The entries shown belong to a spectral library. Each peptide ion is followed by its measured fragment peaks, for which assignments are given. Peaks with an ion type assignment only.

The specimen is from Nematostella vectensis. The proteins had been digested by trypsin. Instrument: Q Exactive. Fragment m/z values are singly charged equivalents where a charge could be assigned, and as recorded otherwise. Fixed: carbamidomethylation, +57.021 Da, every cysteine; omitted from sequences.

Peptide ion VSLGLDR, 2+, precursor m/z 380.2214
158.093	11	y1-NH3+
159.113	33	a2+
175.119	100	y1+
187.108	26	b2+
282.181	6	b3-H2O+
403.234	7	y3+
460.254	73	y4+
573.336	92	y5+
642.353	7	y6-H2O+
660.367	91	y6+
P(correct): 0.98

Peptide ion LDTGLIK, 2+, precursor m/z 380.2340
84.081	7	immonium K-NH3
86.097	100	immonium L/I
88.040	2	immonium D
129.102	12	y1-H2O+
130.086	4	y1-NH3+
141.065	2	internal-TG-H2O
147.113	8	y1+
159.076	2	internal-TG
201.123	11	a2+
229.118	6	b2+
260.197	5	y2+
272.160	6	internal-TGL
274.103	3	internal-DTG
387.188	4	b4+
430.303	2	y4+
531.350	12	y5+
628.366	4	y6-H2O+
646.377	12	y6+
P(correct): 0.98

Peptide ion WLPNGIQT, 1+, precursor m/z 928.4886
212.103	7	internal-PN
230.113	2	y2-H2O+
248.124	5	y2+
269.125	8	internal-PNG
272.176	3	a2+
300.171	1	b2+
382.208	20	internal-LPNG
510.266	14	internal-PNGIQ
551.264	5	b5-NH3+
568.286	4	b5+
611.315	10	y6-H2O+
612.300	8	y6-NH3+
629.325	100	y6+
653.377	5	a6+
664.344	5	b6-NH3+
681.369	16	b6+
742.415	2	y7+
911.465	2	p-NH3+
P(correct): 0.98

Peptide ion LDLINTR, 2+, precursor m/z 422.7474
86.097	100	immonium L/I
175.119	5	y1+
201.123	15	a2+
229.118	14	b2+
259.140	1	y2-NH3+
276.167	2	y2+
342.203	3	b3+
373.182	2	y3-NH3+
390.210	15	y3+
503.293	15	y4+
616.378	21	y5+
731.404	10	y6+
P(correct): 0.99

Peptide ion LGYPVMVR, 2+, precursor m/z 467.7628
70.066	24	immonium P
72.081	23	immonium V
86.097	40	immonium L/I
104.053	3	immonium M
136.076	100	immonium Y
169.134	7	internal-PV-CO
171.113	8	b2+
175.119	7	y1+
197.128	5	internal-PV
382.709	4	y6++
405.227	7	y3+
504.298	6	y4+
601.349	71	y5+
821.427	4	y7+
P(correct): 0.99

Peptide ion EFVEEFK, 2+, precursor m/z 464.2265
72.081	100	immonium V
84.045	9	immonium E-H2O
84.081	15	immonium K-NH3
102.055	8	a1+
120.081	64	immonium F
129.102	27	y1-H2O+
130.086	15	y1-NH3+
147.113	30	y1+
201.123	6	internal-VE-CO
229.118	8	internal-VE
249.123	21	a2+
259.107	8	b2-H2O+
277.118	4	b2+
294.181	27	y2+
326.171	5	y5++
405.214	12	y3-H2O+
423.224	10	y3+
534.256	14	y4-H2O+
552.267	23	y4+
651.334	16	y5+
P(correct): 0.98